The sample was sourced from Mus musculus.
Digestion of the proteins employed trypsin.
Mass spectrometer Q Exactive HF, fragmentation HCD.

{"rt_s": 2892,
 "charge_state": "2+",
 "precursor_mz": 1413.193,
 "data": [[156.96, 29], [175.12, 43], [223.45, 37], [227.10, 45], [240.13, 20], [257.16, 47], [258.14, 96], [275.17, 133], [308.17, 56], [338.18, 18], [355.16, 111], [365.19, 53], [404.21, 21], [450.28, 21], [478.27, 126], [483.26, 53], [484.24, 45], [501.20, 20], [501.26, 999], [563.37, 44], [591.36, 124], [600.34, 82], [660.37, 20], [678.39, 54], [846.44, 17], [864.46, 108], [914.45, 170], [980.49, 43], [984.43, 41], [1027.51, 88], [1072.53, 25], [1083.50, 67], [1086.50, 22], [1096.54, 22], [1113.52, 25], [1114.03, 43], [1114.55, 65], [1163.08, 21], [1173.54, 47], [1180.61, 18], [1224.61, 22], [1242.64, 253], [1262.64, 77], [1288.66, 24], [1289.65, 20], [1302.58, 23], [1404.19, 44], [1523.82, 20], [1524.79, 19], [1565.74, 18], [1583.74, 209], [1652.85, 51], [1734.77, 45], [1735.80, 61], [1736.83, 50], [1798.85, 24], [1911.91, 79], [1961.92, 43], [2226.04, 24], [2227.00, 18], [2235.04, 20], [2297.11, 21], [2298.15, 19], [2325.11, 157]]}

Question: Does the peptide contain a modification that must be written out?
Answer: No, none to report.

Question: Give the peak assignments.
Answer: y2 +QK at 275.17 | y3 +E at 404.21 | y4 +P at 501.26 | y5 +V at 600.34 | y8 +GEQ at 914.45 | y10 +GD at 1086.50 | y11 +S at 1173.54 | y12 +E at 1302.58 | y15 +PAL at 1583.74 | y17 +SK at 1798.85 | y18 +Y at 1961.92 | y21 +SGE at 2235.04 | b3 +LGH at 308.17 | b4 +G at 365.19 | b5 +L at 478.27 | b6 +L at 591.36 | b7 +S at 678.39 | b9 +GE at 864.46 | b10 +Y at 1027.51 | b11 +S at 1114.55 | b12 +K at 1242.64 | b15 +PAL at 1523.82 | b16 +E at 1652.85 | b19 +SGD at 1911.91 | b22 +GEQ at 2226.04 | b22++ at 1113.52 | b23 +V at 2325.11 | b23++ at 1163.08 | y2-H2O at 257.16 | y2-NH3 at 258.14 | y4-H2O at 483.26 | y4-NH3 at 484.24 | y15-H2O at 1565.74 | b7-H2O at 660.37 | b9-H2O at 846.44 | b11-H2O at 1096.54 | a5 at 450.28 | a6 at 563.37 | p-H2O++ at 1404.19 | PE internal at 227.10 | PEQ internal at 355.16 | b22++ isotope at 1114.03

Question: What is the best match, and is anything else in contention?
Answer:
* LGHGLLSGEYSKPALESGDGEQVPEQK	99%

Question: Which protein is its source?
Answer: Ubiquitin carboxyl-terminal hydrolase 5 (Usp5, P56399), residues 380 to 406.